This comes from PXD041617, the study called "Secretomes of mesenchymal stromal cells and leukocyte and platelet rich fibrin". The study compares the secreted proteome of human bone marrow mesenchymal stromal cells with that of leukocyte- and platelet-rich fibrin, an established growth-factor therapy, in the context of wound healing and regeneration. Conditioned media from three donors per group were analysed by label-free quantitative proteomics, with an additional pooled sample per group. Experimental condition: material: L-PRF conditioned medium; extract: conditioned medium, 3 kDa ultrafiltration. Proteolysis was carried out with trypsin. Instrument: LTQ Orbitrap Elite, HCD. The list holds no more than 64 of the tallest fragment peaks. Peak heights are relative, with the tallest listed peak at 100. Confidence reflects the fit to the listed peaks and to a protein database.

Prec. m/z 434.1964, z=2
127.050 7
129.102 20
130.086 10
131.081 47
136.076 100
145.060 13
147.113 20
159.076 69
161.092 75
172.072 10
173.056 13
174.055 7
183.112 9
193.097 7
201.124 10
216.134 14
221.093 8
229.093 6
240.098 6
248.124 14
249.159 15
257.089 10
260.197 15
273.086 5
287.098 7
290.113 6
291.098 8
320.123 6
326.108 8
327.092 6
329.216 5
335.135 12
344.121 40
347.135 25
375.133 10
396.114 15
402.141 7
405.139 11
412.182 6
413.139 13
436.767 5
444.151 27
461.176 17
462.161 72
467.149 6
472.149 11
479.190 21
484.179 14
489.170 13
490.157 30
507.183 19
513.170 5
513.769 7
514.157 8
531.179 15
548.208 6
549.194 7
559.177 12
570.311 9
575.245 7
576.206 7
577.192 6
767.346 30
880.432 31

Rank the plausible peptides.
DGNGYISAA
Confidence: 99%
Lower-ranked matches: none in contention

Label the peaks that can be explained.
136.076 immonium Y | 145.060 a2 | 161.092 y2 | 173.056 b2 | 229.093 internal GNG | 248.124 y3 | 287.098 b3 | 326.108 b4-H2O | 327.092 b4-NH3 | 335.135 internal NGY | 344.121 b4 | 479.190 a5 | 489.170 b5-H2O | 490.157 b5-NH3 | 507.183 b5

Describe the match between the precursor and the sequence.
The error is +1.4 ppm relative to the theoretical m/z of 434.1958.

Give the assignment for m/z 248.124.
That's y3 at m/z 248.124, in other words the last 3 residues (SAA), charge 1+.

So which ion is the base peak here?
For m/z 136.076, the assignment is immonium Y: the immonium ion of tyrosine.

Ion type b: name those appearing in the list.
b2, b3, b4 and b5.